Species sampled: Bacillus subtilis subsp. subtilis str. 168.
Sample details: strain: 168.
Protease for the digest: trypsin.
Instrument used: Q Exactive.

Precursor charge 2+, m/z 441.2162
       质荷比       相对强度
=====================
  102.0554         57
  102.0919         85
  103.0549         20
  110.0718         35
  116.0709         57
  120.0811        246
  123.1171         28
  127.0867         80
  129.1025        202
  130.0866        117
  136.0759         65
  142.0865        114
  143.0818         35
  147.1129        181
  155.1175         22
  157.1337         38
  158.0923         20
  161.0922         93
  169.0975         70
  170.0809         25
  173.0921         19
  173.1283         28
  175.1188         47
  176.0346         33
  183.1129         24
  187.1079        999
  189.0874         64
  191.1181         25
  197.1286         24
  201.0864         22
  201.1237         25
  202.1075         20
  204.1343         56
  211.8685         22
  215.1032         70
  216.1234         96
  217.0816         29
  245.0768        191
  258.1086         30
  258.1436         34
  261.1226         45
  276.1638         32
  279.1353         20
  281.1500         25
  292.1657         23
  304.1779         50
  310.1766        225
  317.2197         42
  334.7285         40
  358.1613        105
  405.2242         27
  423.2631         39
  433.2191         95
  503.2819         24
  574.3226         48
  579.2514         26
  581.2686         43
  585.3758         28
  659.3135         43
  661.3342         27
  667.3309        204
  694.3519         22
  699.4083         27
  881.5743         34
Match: DVDEIYK (prob. 95%)
Elemental formula: C39H60N8O15
Precursor error: +0.0 ppm
Share of listed intensity explained: 53%
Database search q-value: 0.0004
Taxon: Bacillus subtilis
Peak annotations: 102.0554 is immonium E, 129.1025 is y1-H2O, 130.0866 is y1-NH3, 136.0759 is immonium Y, 147.1129 is y1, 187.1079 is a2, 215.1032 is b2, 217.0816 is internal DE-CO, 245.0768 is internal DE, 292.1657 is y2-H2O, 310.1766 is y2, 358.1613 is internal DEI, 423.2631 is y3, 667.3309 is y5